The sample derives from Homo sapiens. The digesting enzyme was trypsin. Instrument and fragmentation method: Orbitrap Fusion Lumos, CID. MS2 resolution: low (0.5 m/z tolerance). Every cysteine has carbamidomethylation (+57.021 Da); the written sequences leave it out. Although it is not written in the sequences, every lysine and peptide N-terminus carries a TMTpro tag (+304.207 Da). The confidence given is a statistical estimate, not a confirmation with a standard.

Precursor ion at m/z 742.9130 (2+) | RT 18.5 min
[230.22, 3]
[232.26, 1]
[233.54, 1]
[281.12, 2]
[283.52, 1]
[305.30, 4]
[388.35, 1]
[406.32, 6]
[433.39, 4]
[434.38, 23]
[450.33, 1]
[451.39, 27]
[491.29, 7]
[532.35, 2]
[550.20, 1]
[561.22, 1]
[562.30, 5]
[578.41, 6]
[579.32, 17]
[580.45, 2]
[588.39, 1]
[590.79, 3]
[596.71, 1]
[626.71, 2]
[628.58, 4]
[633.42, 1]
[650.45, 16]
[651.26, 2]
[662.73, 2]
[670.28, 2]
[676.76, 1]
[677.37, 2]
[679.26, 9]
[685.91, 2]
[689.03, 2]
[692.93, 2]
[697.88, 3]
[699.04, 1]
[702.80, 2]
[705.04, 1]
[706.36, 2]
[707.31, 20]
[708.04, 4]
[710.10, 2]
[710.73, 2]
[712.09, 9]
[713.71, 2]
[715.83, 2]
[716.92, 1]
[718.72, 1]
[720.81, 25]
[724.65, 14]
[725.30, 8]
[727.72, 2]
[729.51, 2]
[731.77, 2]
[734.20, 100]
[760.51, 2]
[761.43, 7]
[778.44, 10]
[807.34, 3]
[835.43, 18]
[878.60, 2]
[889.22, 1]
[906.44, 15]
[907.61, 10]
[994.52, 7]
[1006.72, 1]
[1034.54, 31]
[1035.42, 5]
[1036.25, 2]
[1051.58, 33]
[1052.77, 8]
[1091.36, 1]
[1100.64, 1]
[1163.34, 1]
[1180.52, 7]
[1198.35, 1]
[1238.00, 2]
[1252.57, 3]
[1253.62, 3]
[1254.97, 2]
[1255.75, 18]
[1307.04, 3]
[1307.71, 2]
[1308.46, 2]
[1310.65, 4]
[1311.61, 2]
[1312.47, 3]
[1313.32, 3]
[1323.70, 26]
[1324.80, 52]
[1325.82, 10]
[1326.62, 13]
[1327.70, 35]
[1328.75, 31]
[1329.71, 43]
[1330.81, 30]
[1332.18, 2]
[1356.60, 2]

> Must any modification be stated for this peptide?
The answer is no.

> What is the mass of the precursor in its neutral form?
The m/z less the proton mass (1.00728), all multiplied by 2, is 1483.811 Da.

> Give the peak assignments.
prec-H2O^2 = 734.20; y7 = 1051.58; b7 = 1034.54; y1 = 451.39; b1 = 434.38; b4 = 707.31; b5 = 835.43; y2 = 579.32; y3 = 650.45; b6 = 906.44; y4 = 778.44; y7+i = 1052.77; y4-NH3 = 761.43; y6 = 994.52; b2 = 491.29; b3 = 578.41; a1 = 406.32; b7+i = 1035.42; y2-NH3 = 562.30; y1-H2O = 433.39; a5 = 807.34; y2+i = 580.45; y3+i = 651.26

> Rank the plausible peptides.
EGSEQAQK
Estimated confidence: confident, 99%

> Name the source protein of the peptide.
Choline kinase alpha (CHKA, P35790), residues 160 to 167.

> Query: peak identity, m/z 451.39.
m/z 451.39 corresponds to y1, i.e. the last residue (K), charge 1+.

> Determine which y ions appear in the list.
y1, y2, y3, y4, y6 and y7.